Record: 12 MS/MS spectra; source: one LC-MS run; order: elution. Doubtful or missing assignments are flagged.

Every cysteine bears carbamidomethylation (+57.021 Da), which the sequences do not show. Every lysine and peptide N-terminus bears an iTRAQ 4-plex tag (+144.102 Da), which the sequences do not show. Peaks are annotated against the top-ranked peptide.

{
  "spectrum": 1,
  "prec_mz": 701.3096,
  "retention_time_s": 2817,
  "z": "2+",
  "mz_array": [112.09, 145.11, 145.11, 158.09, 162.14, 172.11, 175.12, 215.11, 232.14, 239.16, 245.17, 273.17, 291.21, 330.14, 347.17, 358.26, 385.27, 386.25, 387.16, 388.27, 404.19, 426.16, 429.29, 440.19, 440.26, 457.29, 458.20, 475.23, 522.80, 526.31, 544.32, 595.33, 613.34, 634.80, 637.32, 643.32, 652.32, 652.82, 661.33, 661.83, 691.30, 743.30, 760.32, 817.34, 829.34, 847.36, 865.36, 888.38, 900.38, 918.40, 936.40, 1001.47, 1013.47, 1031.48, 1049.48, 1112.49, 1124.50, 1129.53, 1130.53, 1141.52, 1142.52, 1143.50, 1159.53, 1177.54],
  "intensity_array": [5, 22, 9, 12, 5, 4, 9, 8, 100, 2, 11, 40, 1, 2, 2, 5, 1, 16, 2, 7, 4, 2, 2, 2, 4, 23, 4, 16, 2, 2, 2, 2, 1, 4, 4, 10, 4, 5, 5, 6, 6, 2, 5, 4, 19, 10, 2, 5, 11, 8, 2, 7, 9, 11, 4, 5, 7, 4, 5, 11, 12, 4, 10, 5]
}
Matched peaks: [(175.12, "y1"), (232.14, "y2"), (347.17, "y3"), (404.19, "y4"), (475.23, "y5"), (691.30, "y7"), (273.17, "b1"), (386.25, "b2"), (457.29, "b3"), (544.32, "b4"), (158.09, "y1-17"), (215.11, "y2-17"), (330.14, "y3-17"), (387.16, "y4-17"), (458.20, "y5-17"), (760.32, "y8-98"), (847.36, "y9-98"), (918.40, "y10-98"), (1031.48, "y11-98"), (440.26, "b3-17"), (526.31, "b4-18"), (613.34, "b5-98"), (1129.53, "b11-98"), (245.17, "a1"), (358.26, "a2"), (429.29, "a3"), (652.32, "prec-98^2"), (112.09, "imm(R-17)"), (145.11, "tag ion"), (652.82, "prec-98^2 13C"), (1130.53, "b11-98 13C")]
Rank 1: QLASS[+79.9663]SEAGDGR
How sure: 95%
Molecular formula: C49[13C]3H89N17[15N]O25P
Intensity explained: 66%
From protein: Protein HEG homolog 1 (Heg1, E9Q7X6)
Stretches of unproven order: S6-E7

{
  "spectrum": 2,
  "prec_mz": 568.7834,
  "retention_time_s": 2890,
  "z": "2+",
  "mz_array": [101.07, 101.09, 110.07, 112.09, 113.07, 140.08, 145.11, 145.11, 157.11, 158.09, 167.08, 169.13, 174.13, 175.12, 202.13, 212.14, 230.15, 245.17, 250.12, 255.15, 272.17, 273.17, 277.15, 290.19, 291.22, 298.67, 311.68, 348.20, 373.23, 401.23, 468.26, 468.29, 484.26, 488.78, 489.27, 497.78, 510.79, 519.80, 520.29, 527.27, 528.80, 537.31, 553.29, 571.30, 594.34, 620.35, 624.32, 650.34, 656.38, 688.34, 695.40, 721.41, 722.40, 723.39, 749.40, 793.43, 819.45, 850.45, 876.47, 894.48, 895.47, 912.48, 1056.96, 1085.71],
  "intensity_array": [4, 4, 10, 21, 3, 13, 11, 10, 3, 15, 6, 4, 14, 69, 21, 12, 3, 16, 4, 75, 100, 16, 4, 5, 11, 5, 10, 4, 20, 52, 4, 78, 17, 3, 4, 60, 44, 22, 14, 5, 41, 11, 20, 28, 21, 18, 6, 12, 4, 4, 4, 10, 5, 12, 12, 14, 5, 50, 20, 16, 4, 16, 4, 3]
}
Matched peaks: [(175.12, "y1"), (272.17, "y2"), (468.29, "y4"), (202.13, "b1"), (273.17, "b2"), (401.23, "b3"), (157.11, "y1-18"), (158.09, "y1-17"), (255.15, "y2-17"), (537.31, "y5-98"), (484.26, "b4-18"), (571.30, "b5-98"), (174.13, "a1"), (245.17, "a2"), (373.23, "a3"), (519.80, "prec-98^2"), (101.07, "imm(Q)"), (112.09, "imm(R-17)"), (145.11, "tag ion")]
Rank 1: GAQTS[+79.9663]PVPR
How sure: 95%
Molecular formula: C42[13C]3H78N14[15N]O17P
Intensity explained: 52%
Stretches of unproven order: T4-S5, P6-V7

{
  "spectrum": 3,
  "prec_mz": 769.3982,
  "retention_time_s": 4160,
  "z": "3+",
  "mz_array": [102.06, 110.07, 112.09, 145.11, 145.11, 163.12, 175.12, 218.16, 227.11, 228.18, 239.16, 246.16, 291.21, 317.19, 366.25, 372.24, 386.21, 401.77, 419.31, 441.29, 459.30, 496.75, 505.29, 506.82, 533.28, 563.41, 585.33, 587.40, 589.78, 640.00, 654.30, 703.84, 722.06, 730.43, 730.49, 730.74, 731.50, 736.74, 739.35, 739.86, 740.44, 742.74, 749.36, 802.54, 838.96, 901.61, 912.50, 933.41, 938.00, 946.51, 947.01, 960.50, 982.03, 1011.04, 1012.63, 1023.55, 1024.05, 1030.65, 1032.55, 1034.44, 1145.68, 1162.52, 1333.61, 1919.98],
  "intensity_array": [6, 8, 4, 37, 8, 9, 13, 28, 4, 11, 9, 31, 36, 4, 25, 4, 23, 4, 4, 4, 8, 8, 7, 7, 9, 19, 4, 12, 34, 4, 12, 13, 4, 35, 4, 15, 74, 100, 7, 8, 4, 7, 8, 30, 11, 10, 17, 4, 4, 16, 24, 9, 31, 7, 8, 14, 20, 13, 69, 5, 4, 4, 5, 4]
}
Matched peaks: [(291.21, "y1"), (563.41, "y2"), (731.50, "y4"), (366.25, "y4^2"), (802.54, "y5"), (401.77, "y5^2"), (901.61, "y6"), (1030.65, "y7"), (1145.68, "y8"), (730.43, "y11^2"), (246.16, "b1"), (317.19, "b2"), (1012.63, "y7-18"), (506.82, "y7-18^2"), (946.51, "y15-98^2"), (982.03, "y16-98^2"), (386.21, "b3-98"), (533.28, "b4-98"), (749.36, "b6-98"), (496.75, "b8-98^2"), (589.78, "b10-98^2"), (654.30, "b11-98^2"), (703.84, "b12-98^2"), (739.35, "b13-98^2"), (218.16, "a1"), (736.74, "prec-98^3"), (441.29, "internal PAK"), (102.06, "imm(E)"), (112.09, "imm(R-17)"), (145.11, "tag ion"), (739.86, "b13-98^2 13C"), (947.01, "y15-98^2 13C")]
Rank 1: TAS[+79.9663]FSESRADEVAPAKK
How sure: 95%
Molecular formula: C88[13C]9H161N25[15N]3O34P
Intensity explained: 68%
From protein: ATP-citrate synthase (Acly, Q91V92)
Stretches of unproven order: S3-E6, S7-A9, P14-A15

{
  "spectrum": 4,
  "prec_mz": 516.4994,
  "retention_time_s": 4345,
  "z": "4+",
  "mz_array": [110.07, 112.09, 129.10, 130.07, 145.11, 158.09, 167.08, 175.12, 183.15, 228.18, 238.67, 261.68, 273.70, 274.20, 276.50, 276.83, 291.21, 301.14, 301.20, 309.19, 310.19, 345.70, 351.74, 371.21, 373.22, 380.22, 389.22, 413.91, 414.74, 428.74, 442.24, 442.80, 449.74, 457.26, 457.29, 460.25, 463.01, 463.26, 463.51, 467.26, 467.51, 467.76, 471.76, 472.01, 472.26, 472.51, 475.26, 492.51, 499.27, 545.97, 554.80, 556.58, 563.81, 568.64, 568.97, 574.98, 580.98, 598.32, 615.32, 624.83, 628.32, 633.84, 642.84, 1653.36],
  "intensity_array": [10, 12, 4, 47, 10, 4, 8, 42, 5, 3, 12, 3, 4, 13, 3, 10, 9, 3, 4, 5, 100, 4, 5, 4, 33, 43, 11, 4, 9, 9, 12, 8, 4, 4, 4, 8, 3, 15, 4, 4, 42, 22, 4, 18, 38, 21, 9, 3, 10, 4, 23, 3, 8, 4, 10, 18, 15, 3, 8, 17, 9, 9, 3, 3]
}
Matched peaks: [(175.12, "y1"), (373.22, "y3"), (310.19, "b3^2"), (345.70, "b4^2"), (158.09, "y1-17"), (442.24, "y4-98"), (628.32, "y5-98"), (449.74, "y7-98^2"), (554.80, "y9-98^2"), (380.22, "b5-98^2"), (428.74, "b6-98^2"), (112.09, "imm(R-17)"), (145.11, "tag ion")]
Rank 1: SKDAS[+79.9663]PINRWS[+79.9663]PTR
How sure: 95%
Molecular formula: C77[13C]6H137N25[15N]2O30P2
Intensity explained: 38%
Stretches of unproven order: S1-D3, S5-S11, P12-T13

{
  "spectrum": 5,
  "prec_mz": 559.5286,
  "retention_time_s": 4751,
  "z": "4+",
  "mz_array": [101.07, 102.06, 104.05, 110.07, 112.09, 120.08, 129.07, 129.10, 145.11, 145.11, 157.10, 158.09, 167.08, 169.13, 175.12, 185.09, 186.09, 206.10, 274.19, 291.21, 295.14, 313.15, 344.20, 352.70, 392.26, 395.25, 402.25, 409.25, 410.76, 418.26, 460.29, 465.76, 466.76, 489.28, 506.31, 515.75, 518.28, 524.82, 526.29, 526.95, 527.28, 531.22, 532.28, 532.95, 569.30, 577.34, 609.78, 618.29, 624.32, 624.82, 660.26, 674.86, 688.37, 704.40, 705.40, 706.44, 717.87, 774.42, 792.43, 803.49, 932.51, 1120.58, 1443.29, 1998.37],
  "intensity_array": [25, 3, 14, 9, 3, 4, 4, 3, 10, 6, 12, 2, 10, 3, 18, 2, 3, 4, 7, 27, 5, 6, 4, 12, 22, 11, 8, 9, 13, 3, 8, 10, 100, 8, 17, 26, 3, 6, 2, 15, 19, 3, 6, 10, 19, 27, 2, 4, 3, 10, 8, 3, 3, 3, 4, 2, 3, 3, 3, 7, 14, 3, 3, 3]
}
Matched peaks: [(291.21, "y1"), (392.26, "y2"), (506.31, "y3"), (577.34, "y4"), (705.40, "y5"), (792.43, "y6"), (515.75, "b6^2"), (609.78, "b8^2"), (274.19, "y1-17"), (489.28, "y3-17"), (688.37, "y5-17"), (344.20, "y5-18^2"), (774.42, "y6-18"), (704.40, "b4-98"), (352.70, "b4-98^2"), (409.25, "b5-98^2"), (932.51, "b6-98"), (466.76, "b6-98^2"), (532.28, "b7-98^2"), (1120.58, "b8-98"), (624.82, "b9-98^2"), (157.10, "internal PS-28"), (158.09, "internal GQ-28"), (167.08, "internal PS-18"), (185.09, "internal PS"), (186.09, "internal GQ"), (295.14, "internal QPS-18"), (313.15, "internal QPS"), (101.07, "imm(Q)"), (104.05, "imm(M)"), (145.11, "tag ion")]
Rank 1: KSMS[+79.9663]LDMGQPSQANTK
How sure: 70%
Alternative assignments: KS[+79.9663]MSLDMGQPSQANTK 30%
The peaks do not settle the modification site.
From protein: Neurofibromin (Nf1, Q04690)

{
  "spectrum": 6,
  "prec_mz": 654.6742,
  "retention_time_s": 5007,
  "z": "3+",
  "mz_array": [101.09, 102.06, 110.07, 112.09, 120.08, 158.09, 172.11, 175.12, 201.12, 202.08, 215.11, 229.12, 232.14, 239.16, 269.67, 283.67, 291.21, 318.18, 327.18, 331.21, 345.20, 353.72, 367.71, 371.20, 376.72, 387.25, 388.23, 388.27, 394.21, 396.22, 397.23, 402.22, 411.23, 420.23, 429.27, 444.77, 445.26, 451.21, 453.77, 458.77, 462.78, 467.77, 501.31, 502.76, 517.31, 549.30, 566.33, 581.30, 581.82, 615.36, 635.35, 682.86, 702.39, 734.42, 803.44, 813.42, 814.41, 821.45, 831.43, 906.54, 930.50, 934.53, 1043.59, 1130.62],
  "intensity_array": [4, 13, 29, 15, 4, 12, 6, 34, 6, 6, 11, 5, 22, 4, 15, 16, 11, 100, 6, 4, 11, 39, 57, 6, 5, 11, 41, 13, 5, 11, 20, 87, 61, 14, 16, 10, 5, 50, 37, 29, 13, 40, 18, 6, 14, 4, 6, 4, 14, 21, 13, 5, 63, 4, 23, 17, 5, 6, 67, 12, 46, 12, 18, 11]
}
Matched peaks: [(175.12, "y1"), (232.14, "y2"), (331.21, "y3"), (388.23, "y4"), (501.31, "y5"), (615.36, "y6"), (702.39, "y7"), (831.43, "y8"), (930.50, "y9"), (1043.59, "y10"), (1130.62, "y11"), (429.27, "b2"), (566.33, "b3"), (283.67, "b3^2"), (158.09, "y1-17"), (215.11, "y2-17"), (371.20, "y4-17"), (813.42, "y8-18"), (814.41, "y8-17"), (549.30, "b3-17"), (635.35, "b4-98"), (318.18, "b4-98^2"), (734.42, "b5-98"), (367.71, "b5-98^2"), (821.45, "b6-98"), (411.23, "b6-98^2"), (451.21, "b6-18^2"), (934.53, "b7-98"), (467.77, "b7-98^2"), (517.31, "b8-98^2"), (581.82, "b9-98^2"), (201.12, "internal SI"), (202.08, "internal SN"), (229.12, "internal VE"), (102.06, "imm(E)"), (110.07, "imm(H)"), (112.09, "imm(R-17)")]
Rank 1: QRHS[+79.9663]VSIVESNLGVGR
How sure: 95%
Molecular formula: C76[13C]3H137N27[15N]O28P
Intensity explained: 68%
From protein: Rap guanine nucleotide exchange factor 2 (Rapgef2, Q8CHG7)
Stretches of unproven order: Q1-R2, S4-V5

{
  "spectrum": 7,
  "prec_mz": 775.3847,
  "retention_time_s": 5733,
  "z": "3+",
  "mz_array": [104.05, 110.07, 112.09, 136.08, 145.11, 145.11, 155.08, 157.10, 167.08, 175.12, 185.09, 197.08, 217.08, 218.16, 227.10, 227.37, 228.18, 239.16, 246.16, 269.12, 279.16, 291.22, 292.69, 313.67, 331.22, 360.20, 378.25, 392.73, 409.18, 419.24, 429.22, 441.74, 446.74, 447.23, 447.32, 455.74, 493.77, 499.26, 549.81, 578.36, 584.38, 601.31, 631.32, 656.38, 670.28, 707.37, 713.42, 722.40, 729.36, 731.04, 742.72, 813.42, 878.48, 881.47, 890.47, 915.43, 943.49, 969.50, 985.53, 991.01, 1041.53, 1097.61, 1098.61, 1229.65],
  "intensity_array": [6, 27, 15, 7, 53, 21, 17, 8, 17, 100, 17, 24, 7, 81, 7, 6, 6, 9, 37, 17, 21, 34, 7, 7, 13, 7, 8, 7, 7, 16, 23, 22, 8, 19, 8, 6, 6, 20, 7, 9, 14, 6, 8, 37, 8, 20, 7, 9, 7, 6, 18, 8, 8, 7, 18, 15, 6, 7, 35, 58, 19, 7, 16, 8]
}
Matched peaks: [(175.12, "y1"), (447.32, "y2"), (584.38, "y3"), (292.69, "y3^2"), (713.42, "y4"), (392.73, "y5^2"), (985.53, "y7"), (1098.61, "y8"), (549.81, "y8^2"), (1229.65, "y9"), (707.37, "y11^2"), (246.16, "b1"), (360.20, "b2"), (447.23, "b3"), (631.32, "b5"), (881.47, "y6-17"), (890.47, "y15-98^2"), (991.01, "y17-98^2"), (429.22, "b3-18"), (813.42, "b7-98"), (218.16, "a1"), (419.24, "a3"), (742.72, "prec-98^3"), (157.10, "internal SP-28"), (167.08, "internal SP-18"), (185.09, "internal SP"), (104.05, "imm(M)"), (110.07, "imm(H)"), (112.09, "imm(R-17)"), (145.11, "tag ion")]
Rank 1: TNSPSIS[+79.9663]PSMLSNAEHKR
How sure: 95%
Molecular formula: C88[13C]6H159N28[15N]2O34PS
Intensity explained: 62%
From protein: Ataxin-2 (Atxn2, O70305)
Stretches of unproven order: P4-S5, I6-S7, P8-S9, S12-N13

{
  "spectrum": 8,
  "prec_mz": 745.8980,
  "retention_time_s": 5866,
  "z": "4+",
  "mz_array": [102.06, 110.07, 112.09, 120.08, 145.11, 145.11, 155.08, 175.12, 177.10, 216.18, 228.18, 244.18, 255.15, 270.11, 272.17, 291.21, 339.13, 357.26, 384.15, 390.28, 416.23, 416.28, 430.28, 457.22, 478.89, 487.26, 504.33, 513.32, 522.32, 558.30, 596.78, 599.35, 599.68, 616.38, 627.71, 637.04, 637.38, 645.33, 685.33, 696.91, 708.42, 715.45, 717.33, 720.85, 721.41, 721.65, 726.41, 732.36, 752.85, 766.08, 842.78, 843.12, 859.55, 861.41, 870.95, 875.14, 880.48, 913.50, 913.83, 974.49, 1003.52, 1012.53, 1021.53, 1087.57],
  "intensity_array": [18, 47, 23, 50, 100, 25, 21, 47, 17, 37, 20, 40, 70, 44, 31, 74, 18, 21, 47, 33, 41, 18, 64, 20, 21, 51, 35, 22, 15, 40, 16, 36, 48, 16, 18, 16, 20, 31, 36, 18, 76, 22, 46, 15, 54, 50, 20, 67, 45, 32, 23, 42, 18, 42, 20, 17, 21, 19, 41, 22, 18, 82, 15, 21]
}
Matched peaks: [(175.12, "y1"), (272.17, "y2"), (416.23, "y4"), (487.26, "y5"), (558.30, "y6"), (645.33, "y7"), (732.36, "y8"), (861.41, "y9"), (974.49, "y10"), (1087.57, "y11"), (244.18, "b1"), (357.26, "b2"), (859.55, "b5"), (430.28, "b5^2"), (522.32, "b7^2"), (255.15, "y2-17"), (870.95, "y17-98^2"), (1012.53, "y20-98^2"), (513.32, "b7-18^2"), (216.18, "a1"), (721.41, "prec-98^4"), (616.38, "internal ITEK"), (102.06, "imm(E)"), (112.09, "imm(R-17)"), (145.11, "tag ion"), (721.65, "prec-98^4 13C")]
Rank 1: VITEKPSVQTQRAS[+79.9663]LLESSAAGSPR
How sure: 55%
Alternative assignments: VITEKPSVQT[+79.9663]QRASLLESSAAGSPR 20%; VITEKPS[+79.9663]VQTQRASLLESSAAGSPR 20%
The peaks do not settle the modification site.
From protein: A-kinase anchor protein 5 (Akap5, D3YVF0)

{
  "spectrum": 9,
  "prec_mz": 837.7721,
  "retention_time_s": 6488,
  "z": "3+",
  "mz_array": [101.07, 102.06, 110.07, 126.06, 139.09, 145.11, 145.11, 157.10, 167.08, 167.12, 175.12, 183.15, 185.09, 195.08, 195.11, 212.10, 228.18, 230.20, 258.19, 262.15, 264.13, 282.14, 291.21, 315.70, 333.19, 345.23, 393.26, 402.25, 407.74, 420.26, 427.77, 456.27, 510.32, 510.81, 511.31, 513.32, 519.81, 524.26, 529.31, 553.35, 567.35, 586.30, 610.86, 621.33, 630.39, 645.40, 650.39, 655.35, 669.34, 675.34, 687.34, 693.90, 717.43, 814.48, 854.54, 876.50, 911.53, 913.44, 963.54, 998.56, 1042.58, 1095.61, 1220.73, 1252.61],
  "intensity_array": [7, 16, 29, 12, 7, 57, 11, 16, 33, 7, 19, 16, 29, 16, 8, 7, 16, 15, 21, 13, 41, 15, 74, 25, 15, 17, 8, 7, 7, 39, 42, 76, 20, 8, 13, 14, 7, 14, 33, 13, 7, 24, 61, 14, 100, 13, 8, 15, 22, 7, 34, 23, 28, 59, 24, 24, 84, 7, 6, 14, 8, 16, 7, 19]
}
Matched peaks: [(291.21, "y1"), (420.26, "y2"), (630.39, "y4"), (315.70, "y4^2"), (717.43, "y5"), (814.48, "y6"), (407.74, "y6^2"), (911.53, "y7"), (456.27, "y7^2"), (998.56, "y8"), (1095.61, "y9"), (258.19, "b1"), (345.23, "b2"), (513.32, "b4"), (393.26, "b5^2"), (402.25, "y2-18"), (854.54, "b6-98"), (427.77, "b6-98^2"), (519.81, "b8-98^2"), (230.20, "a1"), (157.10, "internal SP-28"), (167.08, "internal SP-18"), (167.12, "internal PP-28"), (185.09, "internal SP"), (195.11, "internal PP"), (264.13, "internal PSP-18"), (282.14, "internal PSP"), (621.33, "internal PPSPIE"), (102.06, "imm(E)"), (145.11, "tag ion")]
Rank 1: LSPAKS[+79.9663]PSLS[+79.9663]PSPPSPIEK
How sure: 98%
Molecular formula: C98[13C]9H181N24[15N]3O37P2
Intensity explained: 62%
From protein: Microtubule-associated protein 1B (Map1b, P14873)
Stretches of unproven order: P3-A4, S6-S10, P16-I17

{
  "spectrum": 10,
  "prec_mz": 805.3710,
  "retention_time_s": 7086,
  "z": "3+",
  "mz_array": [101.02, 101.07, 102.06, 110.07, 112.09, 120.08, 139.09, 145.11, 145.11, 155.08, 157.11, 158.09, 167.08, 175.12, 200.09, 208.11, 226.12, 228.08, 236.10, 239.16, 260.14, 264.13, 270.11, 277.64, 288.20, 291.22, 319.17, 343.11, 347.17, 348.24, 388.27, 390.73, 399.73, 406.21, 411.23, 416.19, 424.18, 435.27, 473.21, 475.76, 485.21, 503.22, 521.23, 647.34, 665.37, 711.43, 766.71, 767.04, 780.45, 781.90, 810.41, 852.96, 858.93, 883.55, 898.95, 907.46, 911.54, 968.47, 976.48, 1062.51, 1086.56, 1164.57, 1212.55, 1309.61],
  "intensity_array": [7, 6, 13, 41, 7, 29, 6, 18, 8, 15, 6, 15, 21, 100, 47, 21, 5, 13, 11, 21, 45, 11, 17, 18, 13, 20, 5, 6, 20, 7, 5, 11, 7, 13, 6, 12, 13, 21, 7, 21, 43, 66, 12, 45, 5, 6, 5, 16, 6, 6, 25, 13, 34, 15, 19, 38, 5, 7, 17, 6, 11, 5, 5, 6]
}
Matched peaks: [(175.12, "y1"), (288.20, "y2"), (435.27, "y3"), (665.37, "y5"), (411.23, "y6^2"), (475.76, "y7^2"), (647.34, "y10^2"), (781.90, "y13^2"), (810.41, "y14^2"), (858.93, "y15^2"), (907.46, "y16^2"), (260.14, "b1"), (347.17, "b2"), (157.11, "y1-18"), (158.09, "y1-17"), (1062.51, "y8-17"), (898.95, "y16-17^2"), (416.19, "b3-18"), (503.22, "b4-98"), (319.17, "a2"), (406.21, "a3"), (155.08, "internal PG"), (270.11, "internal PGD"), (424.18, "internal PGPGD"), (521.23, "internal PPGPGD"), (102.06, "imm(E)"), (112.09, "imm(R-17)"), (120.08, "imm(F)"), (145.11, "tag ion")]
Rank 1: DSSS[+79.9663]PPGPGDLTEERTEFLR
How sure: 80%
Alternative assignments: DSS[+79.9663]SPPGPGDLTEERTEFLR 15%
The peaks do not settle the modification site.
From protein: Signal-induced proliferation-associated protein 1 (Sipa1, P46062)

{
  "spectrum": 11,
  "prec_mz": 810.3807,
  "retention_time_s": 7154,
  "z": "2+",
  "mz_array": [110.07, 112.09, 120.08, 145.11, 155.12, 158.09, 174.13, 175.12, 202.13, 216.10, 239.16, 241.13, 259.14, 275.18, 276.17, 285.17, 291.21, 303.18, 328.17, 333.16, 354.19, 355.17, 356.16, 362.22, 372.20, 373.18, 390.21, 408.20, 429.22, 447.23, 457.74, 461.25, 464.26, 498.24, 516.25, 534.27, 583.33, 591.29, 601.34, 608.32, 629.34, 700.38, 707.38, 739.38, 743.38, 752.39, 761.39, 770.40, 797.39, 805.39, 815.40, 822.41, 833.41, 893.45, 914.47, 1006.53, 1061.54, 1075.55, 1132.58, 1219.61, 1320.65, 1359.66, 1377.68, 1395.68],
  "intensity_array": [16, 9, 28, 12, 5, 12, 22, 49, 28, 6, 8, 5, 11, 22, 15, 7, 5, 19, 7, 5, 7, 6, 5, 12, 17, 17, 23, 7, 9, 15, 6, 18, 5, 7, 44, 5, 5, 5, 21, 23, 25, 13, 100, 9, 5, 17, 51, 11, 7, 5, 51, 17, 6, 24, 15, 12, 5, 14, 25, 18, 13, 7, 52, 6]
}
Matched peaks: [(175.12, "y1"), (276.17, "y2"), (461.25, "y4"), (608.32, "y5"), (707.38, "y6"), (822.41, "y7"), (893.45, "y8"), (1006.53, "y9"), (202.13, "b1"), (303.18, "b2"), (390.21, "b3"), (447.23, "b4"), (158.09, "y1-17"), (259.14, "y2-17"), (373.18, "y3-17"), (591.29, "y5-17"), (805.39, "y7-17"), (1075.55, "y10-98"), (1219.61, "y12-98"), (1320.65, "y13-98"), (285.17, "b2-18"), (372.20, "b3-18"), (429.22, "b4-18"), (516.25, "b5-98"), (629.34, "b6-98"), (700.38, "b7-98"), (815.40, "b8-98"), (914.47, "b9-98"), (1061.54, "b10-98"), (1132.58, "b11-98"), (174.13, "a1"), (275.18, "a2"), (362.22, "a3"), (761.39, "prec-98^2"), (216.10, "internal NT"), (333.16, "internal FAN"), (112.09, "imm(R-17)"), (120.08, "imm(F)"), (145.11, "tag ion")]
Rank 1: GTSGS[+79.9663]LADVFANTR
How sure: 98%
Molecular formula: C62[13C]3H107N19[15N]O26P
Intensity explained: 77%
From protein: Disco-interacting protein 2 homolog B (Dip2b, Q3UH60)
Stretches of unproven order: A11-N12

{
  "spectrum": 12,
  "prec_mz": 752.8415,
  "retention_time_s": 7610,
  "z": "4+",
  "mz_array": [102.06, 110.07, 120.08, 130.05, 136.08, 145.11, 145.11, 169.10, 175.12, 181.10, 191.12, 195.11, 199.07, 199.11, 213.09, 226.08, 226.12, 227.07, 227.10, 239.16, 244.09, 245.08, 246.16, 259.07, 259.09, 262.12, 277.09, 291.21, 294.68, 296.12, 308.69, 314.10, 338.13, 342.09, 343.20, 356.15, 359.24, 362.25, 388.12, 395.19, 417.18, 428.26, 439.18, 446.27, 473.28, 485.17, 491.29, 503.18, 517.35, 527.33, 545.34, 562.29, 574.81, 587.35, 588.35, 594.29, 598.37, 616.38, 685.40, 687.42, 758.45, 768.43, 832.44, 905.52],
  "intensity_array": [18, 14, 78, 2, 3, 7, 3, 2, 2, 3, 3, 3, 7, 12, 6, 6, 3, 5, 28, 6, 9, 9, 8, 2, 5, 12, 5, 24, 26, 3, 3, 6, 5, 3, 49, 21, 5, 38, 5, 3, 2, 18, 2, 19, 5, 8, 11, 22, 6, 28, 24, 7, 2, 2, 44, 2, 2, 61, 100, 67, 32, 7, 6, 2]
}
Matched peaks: [(291.21, "y1"), (588.35, "b4"), (294.68, "b4^2"), (685.40, "b5"), (343.20, "b5^2"), (574.81, "b10-17^2"), (110.07, "imm(H)"), (145.11, "tag ion")]
Rank 1: VTRSPSPAPQEEHS[+79.9663]EPEM[+15.9949]TEEEK
How sure: 25%
Alternative assignments: VTRSPS[+79.9663]PAPQEEHSEPEM[+15.9949]TEEEK 20%; VTRSPSPAPQEEHSEPEM[+15.9949]T[+79.9663]EEEK 10%; none of these 45%
The peaks do not settle the modification site.

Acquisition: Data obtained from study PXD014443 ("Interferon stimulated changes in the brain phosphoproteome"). The material is from Mus musculus. Sample details: material: primary astrocytes; extract: singly phosphorylated peptides; fraction: 2. Peptides were generated by digestion with trypsin. Tandem mass spectra were obtained on Q Exactive.